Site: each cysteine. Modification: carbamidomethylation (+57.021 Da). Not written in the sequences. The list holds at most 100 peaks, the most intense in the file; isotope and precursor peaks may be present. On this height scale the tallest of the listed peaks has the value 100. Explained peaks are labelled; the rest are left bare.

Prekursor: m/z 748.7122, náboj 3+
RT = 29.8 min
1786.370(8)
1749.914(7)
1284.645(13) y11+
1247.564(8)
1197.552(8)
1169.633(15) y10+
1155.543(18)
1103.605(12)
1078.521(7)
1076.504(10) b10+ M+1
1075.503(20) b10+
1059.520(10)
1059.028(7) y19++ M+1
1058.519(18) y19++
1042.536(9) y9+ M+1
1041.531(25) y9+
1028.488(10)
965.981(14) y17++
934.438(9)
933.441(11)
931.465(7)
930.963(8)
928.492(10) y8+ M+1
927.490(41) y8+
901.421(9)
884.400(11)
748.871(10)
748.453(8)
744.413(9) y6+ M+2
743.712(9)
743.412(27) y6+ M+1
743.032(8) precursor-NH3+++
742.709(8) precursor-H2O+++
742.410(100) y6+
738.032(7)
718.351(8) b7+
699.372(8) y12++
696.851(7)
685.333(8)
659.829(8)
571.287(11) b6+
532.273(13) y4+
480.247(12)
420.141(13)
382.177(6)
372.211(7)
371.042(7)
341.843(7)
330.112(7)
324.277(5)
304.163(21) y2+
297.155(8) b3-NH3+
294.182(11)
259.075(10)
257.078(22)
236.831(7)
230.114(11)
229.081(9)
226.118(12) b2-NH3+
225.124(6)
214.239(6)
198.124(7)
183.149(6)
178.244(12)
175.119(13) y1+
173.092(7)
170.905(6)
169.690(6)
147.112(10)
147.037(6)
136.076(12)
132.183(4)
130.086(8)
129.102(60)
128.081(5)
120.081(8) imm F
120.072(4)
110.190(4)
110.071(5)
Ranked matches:
* KNAAGEFELDKNGQPIVEER - very high
Elemental formula: C96H154N28O34; Theoretical neutral mass: 2243.1182 Da; Mass error: -1.5 ppm; Cleavages seen: 13 of 19; Residues whose order the peaks leave open: N2-A3, A4-E6, G13-Q14, P15-I16, V17-E18

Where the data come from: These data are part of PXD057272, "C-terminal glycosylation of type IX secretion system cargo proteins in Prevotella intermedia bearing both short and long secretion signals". This sample is of Prevotella intermedia ATCC 25611 = DSM 20706 origin. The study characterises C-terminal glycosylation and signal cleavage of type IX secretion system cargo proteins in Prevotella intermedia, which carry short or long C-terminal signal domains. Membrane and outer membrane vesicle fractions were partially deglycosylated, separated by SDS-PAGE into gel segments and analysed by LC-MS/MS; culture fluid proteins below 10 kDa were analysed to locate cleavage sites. The sample: strain: ATCC 25611; medium: brain-heart infusion and tryptic soy broth with hemin, vitamin K and cysteine; time: 24 h growth. The digest was prepared with trypsin. The peptides were measured on Orbitrap Fusion Lumos.